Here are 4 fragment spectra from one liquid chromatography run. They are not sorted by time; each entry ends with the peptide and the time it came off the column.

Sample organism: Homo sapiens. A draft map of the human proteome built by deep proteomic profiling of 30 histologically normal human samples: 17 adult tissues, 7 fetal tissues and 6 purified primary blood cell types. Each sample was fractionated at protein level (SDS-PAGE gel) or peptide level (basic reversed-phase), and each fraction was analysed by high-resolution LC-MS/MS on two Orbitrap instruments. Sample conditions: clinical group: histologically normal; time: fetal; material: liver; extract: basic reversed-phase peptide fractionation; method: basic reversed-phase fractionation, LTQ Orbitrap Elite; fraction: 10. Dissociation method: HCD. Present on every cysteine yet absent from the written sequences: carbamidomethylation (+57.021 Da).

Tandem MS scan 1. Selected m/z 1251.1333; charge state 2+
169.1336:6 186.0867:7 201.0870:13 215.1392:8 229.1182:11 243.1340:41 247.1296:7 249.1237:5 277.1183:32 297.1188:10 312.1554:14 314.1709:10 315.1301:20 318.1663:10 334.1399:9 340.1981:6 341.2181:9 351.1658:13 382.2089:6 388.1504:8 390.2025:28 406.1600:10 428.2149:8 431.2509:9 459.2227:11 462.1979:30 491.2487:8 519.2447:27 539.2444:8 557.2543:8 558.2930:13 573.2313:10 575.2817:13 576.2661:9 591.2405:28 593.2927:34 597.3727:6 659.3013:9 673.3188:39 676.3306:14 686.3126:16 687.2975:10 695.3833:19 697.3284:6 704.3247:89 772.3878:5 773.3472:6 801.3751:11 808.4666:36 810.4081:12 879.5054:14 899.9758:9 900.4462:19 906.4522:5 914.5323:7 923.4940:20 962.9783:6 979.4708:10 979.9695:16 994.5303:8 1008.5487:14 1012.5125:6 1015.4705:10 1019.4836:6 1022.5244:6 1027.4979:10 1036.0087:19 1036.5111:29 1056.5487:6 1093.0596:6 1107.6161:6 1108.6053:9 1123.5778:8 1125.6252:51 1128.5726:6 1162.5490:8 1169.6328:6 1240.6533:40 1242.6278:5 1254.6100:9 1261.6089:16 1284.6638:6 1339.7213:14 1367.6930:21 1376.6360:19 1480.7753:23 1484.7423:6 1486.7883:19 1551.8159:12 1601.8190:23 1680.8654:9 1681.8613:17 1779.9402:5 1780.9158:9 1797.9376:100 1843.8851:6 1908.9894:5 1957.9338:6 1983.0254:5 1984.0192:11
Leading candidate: IEFEGQPVDFVDPNKQNLIAEV (firm)
Peak annotations: GQ internal 186.0867 | AE internal 201.0870 | a2+ 215.1392 | y2-H2O+ 229.1182 | b2+ 243.1340 | y2+ 247.1296 | EF-CO internal 249.1237 | EF internal 277.1183 | EGQ-H2O internal 297.1188 | PVD internal 312.1554 | IAE internal 314.1709 | EGQ internal 315.1301 | y3+ 318.1663 | FEG internal 334.1399 | PNK internal 340.1981 | NLI internal 341.2181 | GQPV internal 382.2089 | EFE-H2O internal 388.1504 | b3+ 390.2025 | EFE internal 406.1600 | y4+ 431.2509 | PVDF internal 459.2227 | FEGQ internal 462.1979 | a4+ 491.2487 | b4+ 519.2447 | PVDFV internal 558.2930 | b5+ 576.2661 | PVDFVD internal 673.3188 | a6+ 676.3306 | b6-H2O+ 686.3126 | b6-NH3+ 687.2975 | PNKQNL internal 695.3833 | b6+ 704.3247 | b7+ 801.3751 | b8+ 900.4462 | y8+ 914.5323 | b17++ 979.4708 | b17++ 13C 979.9695 | b9+ 1015.4705 | b18-NH3++ 1027.4979 | b18++ 1036.0087 | b18++ 13C 1036.5111 | y10-H2O+ 1107.6161 | y10-NH3+ 1108.6053 | y10+ 1125.6252 | b10+ 1162.5490 | y11+ 1240.6533 | parent-NH3++ 1242.6278 | b11+ 1261.6089 | y12+ 1339.7213 | b12+ 1376.6360 | y13+ 1486.7883 | y14+ 1601.8190 | y16-H2O+ 1779.9402 | y16-NH3+ 1780.9158 | y16+ 1797.9376 | b16+ 1843.8851 | b17+ 1957.9338 | y18+ 1983.0254 | y18+ 13C 1984.0192
Elution time: 87.6 minutes

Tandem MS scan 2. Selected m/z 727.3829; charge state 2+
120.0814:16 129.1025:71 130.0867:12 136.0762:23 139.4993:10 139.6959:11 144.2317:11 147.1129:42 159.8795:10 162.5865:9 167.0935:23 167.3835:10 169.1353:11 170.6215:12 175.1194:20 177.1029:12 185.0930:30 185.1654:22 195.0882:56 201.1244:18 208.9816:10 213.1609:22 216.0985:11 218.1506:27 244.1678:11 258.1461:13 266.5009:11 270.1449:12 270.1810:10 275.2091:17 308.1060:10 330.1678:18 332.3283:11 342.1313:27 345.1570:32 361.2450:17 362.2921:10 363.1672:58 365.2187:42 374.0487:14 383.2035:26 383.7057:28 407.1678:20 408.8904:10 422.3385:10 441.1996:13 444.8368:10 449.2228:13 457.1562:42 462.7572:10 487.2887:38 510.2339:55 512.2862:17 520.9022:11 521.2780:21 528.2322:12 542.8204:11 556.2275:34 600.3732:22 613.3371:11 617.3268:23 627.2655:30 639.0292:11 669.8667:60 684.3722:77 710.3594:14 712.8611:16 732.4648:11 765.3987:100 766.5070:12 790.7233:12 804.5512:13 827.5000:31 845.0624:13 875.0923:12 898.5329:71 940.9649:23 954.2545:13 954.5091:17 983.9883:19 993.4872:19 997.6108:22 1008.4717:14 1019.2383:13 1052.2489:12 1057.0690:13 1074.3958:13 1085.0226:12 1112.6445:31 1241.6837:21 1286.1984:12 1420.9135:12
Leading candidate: DPEDVAVQLPDKK (firm)
Peak annotations: y1-H2O+ 129.1025 | y1-NH3+ 130.0867 | y1+ 147.1129 | a2+ 185.0930 | VAV internal 270.1810 | y2+ 275.2091 | b3+ 342.1313 | PEDV internal 441.1996 | b4+ 457.1562 | y4+ 487.2887 | a5+ 528.2322 | b5+ 556.2275 | y5+ 600.3732 | b6+ 627.2655 | y12++ 669.8667 | y7+ 827.5000 | y8+ 898.5329 | y9+ 997.6108 | y10+ 1112.6445 | y11+ 1241.6837
Elution time: 65.5 minutes

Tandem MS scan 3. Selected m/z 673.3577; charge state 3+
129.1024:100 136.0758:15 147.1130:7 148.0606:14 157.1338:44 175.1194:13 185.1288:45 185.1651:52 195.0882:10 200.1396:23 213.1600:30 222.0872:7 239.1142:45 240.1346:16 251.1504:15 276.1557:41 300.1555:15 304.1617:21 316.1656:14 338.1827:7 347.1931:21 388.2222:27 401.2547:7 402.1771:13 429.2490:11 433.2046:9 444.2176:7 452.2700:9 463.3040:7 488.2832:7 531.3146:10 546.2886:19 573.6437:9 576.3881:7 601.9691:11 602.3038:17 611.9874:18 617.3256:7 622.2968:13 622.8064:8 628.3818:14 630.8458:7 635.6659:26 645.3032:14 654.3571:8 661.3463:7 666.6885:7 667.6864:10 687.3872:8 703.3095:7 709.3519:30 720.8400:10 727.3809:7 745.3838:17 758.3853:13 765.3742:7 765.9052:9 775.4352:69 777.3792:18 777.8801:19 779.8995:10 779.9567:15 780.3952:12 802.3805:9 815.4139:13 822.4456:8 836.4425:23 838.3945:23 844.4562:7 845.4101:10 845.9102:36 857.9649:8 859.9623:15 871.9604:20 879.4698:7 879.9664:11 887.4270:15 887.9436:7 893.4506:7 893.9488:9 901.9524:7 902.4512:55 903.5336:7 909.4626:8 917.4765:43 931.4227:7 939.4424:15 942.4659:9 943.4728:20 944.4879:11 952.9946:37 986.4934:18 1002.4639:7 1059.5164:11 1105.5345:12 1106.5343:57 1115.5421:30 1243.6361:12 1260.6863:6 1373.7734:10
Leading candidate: IADCGKIEVEKPFAIAKE (firm)
Peak annotations: y1+ 148.0606 | a2+ 157.1338 | b2+ 185.1288 | y2+ 276.1557 | b3+ 300.1555 | PFA internal 316.1656 | y3+ 347.1931 | y7++ 388.2222 | PFAI internal 429.2490 | b8++ 444.2176 | y8++ 452.2700 | y5+ 531.3146 | y15+++ 573.6437 | y16+++ 611.9874 | PFAIAK internal 628.3818 | y11++ 630.8458 | y17+++ 635.6659 | b6+ 645.3032 | parent-NH3+++ 667.6864 | y12++ 687.3872 | b7+ 758.3853 | y7+ 775.4352 | b14++ 779.8995 | b14++ 13C 780.3952 | b15++ 836.4425 | y15++ 859.9623 | b16++ 871.9604 | b8+ 887.4270 | y8+ 903.5336 | y16++ 917.4765 | y17-NH3++ 944.4879 | y17++ 952.9946 | b9+ 986.4934 | b10+ 1115.5421 | b11+ 1243.6361 | y11+ 1260.6863 | y12+ 1373.7734
Elution time: 53.6 minutes

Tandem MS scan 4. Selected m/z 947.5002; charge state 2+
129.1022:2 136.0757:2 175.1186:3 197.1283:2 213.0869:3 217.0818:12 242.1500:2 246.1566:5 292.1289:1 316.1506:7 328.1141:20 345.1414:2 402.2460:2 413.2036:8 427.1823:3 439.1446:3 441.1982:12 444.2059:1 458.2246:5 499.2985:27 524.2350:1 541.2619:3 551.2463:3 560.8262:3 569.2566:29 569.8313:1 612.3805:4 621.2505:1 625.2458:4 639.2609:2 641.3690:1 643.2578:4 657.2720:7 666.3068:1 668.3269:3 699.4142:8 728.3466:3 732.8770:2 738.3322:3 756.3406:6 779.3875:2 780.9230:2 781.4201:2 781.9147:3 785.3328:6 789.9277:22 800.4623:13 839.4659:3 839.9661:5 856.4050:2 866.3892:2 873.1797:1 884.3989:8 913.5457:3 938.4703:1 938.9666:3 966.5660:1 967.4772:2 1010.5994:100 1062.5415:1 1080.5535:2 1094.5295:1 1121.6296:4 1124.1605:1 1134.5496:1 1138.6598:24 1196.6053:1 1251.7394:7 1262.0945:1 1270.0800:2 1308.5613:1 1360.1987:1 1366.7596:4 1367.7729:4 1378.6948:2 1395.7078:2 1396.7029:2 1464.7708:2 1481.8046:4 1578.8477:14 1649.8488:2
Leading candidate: TDVPDDIQPITSLPGVAR (firm)
Peak annotations: y1+ 175.1186 | VP internal 197.1283 | PD internal 213.0869 | b2+ 217.0818 | IQ internal 242.1500 | y2+ 246.1566 | b3+ 316.1506 | PDD internal 328.1141 | y4+ 402.2460 | b4+ 413.2036 | DVPD internal 427.1823 | PDDI internal 441.1982 | y5+ 499.2985 | y11-H2O++ 560.8262 | PDDIQ internal 569.2566 | y11++ 569.8313 | y6+ 612.3805 | b6-H2O+ 625.2458 | b6+ 643.2578 | PDDIQP internal 666.3068 | y7+ 699.4142 | a7+ 728.3466 | b7-H2O+ 738.3322 | b7+ 756.3406 | y15-H2O++ 780.9230 | y15-NH3++ 781.4201 | y15-NH3++ 13C 781.9147 | y15++ 789.9277 | y8+ 800.4623 | y16++ 839.4659 | y16++ 13C 839.9661 | a8+ 856.4050 | b8-H2O+ 866.3892 | b8+ 884.3989 | y9+ 913.5457 | y10+ 1010.5994 | b10+ 1094.5295 | y11-NH3+ 1121.6296 | y11+ 1138.6598 | y12+ 1251.7394 | y13+ 1366.7596 | y13+ 13C 1367.7729 | b13+ 1395.7078 | b13+ 13C 1396.7029 | y14-NH3+ 1464.7708 | y14+ 1481.8046 | y15+ 1578.8477
Elution time: 77.1 minutes